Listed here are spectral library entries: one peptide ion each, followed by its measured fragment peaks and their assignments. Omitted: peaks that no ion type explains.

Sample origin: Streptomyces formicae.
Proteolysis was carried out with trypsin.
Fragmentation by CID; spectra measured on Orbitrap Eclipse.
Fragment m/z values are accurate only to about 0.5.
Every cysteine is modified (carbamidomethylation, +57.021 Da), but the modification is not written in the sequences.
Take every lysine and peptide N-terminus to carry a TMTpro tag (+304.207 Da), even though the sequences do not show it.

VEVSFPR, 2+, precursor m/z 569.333
255.1	319	y2-17
272.1	125	y2
376.3	88	a1
404.3	395	b1
419.2	72	y3
506.3	108	y4
533.3	974	b2
534.4	117	b2 iso1
560.3	441	prec-18^2+
605.3	999	y5
606.3	74	y5 iso1
632.3	161	b3
701.4	112	b4-18
719.4	320	b4
734.4	518	y6
848.5	419	b5-18
866.5	782	b5
867.5	83	b5 iso1
963.6	134	b6
Assignment confidence: 0.99

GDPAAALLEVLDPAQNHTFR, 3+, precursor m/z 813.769
358.7	207	b5^2+
450.7	609	b7^2+
477.2	174	b2
485.7	999	y8^2+
560.3	155	y4
571.8	619	b9^2+
621.3	175	b10^2+
674.3	142	y5
787.4	390	b6
788.5	159	b6 iso1
873.5	203	y7
900.5	294	b7
970.5	992	y8
971.5	669	y8 iso1
1085.5	539	y9
1086.5	409	y9 iso1
1142.6	144	b9
1198.6	349	y10
1199.6	310	y10 iso1
1469.8	480	b12
1470.8	533	b12 iso1
Assignment confidence: 0.99

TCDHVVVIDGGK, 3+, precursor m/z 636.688
409.7	259	b4^2+
451.3	101	y1
459.2	373	b5^2+
508.3	144	y2
508.8	786	b6^2+
558.3	999	b7^2+
565.4	443	y3
566.4	76	b2
605.4	67	y9-18^2+
615.1	659	b8^2+
680.4	520	y4
700.9	176	b10^2+
729.4	83	b11^2+
793.5	428	y5
794.5	90	y5 iso1
874.7	53	y6-18
892.6	231	y6
893.7	81	y6 iso1
991.7	124	y7
Assignment confidence: 0.99

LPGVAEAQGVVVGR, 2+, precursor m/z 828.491
390.3	59	a1
418.2	281	b1
619.8	29	y13^2+
671.6	28	b4
785.5	58	y8
871.5	37	b6
942.6	16	b7
985.4	53	y10
986.4	17	y10 iso1
1238.7	999	y13
1239.7	148	y13 iso1
1325.8	16	b11
Assignment confidence: 0.99